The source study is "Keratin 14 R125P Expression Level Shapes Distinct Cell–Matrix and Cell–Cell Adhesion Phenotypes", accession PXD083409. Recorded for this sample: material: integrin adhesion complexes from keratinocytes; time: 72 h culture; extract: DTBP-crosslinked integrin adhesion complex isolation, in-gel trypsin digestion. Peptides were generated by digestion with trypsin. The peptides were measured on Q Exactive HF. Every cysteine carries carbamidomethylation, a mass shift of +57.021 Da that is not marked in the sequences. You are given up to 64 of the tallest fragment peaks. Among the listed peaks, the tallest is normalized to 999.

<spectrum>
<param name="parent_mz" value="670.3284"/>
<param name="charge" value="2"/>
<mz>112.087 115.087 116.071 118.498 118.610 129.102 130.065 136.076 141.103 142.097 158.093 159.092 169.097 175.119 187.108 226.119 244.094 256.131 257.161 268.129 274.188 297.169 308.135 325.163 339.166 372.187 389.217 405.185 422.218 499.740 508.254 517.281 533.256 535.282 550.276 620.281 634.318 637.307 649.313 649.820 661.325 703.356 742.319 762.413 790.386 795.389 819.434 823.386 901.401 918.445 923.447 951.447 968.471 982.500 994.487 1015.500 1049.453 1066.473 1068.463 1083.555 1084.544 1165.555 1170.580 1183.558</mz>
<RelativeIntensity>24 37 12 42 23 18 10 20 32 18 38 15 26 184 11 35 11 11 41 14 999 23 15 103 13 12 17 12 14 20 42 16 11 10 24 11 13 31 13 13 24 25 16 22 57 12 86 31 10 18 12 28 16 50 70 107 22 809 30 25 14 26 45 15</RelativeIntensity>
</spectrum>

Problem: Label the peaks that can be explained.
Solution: 112.09 -> R-NH3 immonium, 158.09 -> y1-NH3, 159.09 -> W immonium, 175.12 -> y1, 226.12 -> PQ internal, 244.09 -> QD internal, 257.16 -> y2-NH3, 274.19 -> y2, 297.17 -> a3, 308.14 -> b3-NH3, 325.16 -> b3, 372.19 -> y3-NH3, 389.22 -> y3, 405.19 -> b4-NH3, 422.22 -> b4, 499.74 -> y8-NH3²⁺, 508.25 -> y8²⁺, 550.28 -> b5, 620.28 -> b6-NH3, 637.31 -> b6, 661.33 -> precursor-H2O²⁺, 703.36 -> y5, 742.32 -> PQSWQD internal, 790.39 -> y6, 795.39 -> a7, 823.39 -> b7, 918.45 -> y7, 923.45 -> a8, 951.45 -> b8, 1015.50 -> y8, 1049.45 -> b9-NH3, 1066.47 -> b9

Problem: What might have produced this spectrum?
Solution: (pyro)-QGRPQSWQDVR
How sure: firm
Competing matches: -

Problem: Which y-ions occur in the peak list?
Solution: y1, y2, y3, y5, y6, y7 and y8.